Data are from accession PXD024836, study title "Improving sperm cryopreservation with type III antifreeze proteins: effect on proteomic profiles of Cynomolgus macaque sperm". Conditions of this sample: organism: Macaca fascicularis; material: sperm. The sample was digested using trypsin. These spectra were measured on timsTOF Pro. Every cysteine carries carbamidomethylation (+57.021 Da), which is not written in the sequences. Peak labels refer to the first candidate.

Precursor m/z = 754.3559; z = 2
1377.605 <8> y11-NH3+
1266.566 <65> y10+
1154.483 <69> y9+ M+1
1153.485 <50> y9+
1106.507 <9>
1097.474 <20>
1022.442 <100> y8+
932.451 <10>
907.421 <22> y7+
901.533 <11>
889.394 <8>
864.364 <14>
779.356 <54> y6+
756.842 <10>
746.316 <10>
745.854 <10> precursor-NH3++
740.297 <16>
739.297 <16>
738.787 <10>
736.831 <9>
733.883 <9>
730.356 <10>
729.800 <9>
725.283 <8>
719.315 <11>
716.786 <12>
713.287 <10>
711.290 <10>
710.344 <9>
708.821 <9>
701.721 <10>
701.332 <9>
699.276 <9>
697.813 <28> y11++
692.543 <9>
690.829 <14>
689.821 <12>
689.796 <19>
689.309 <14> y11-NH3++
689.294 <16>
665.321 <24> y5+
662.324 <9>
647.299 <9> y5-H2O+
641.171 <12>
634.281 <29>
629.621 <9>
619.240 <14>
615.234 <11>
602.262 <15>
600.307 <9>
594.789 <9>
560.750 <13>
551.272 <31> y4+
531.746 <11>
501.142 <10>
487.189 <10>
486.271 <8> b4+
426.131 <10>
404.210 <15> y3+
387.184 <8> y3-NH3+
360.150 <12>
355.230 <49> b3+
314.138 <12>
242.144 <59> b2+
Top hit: IQIMDQNNFQEK
Confidence in the match: 50%
Not ruled out: IQLMDQNNFQEK, 50%
I/L variants: identical fragment masses.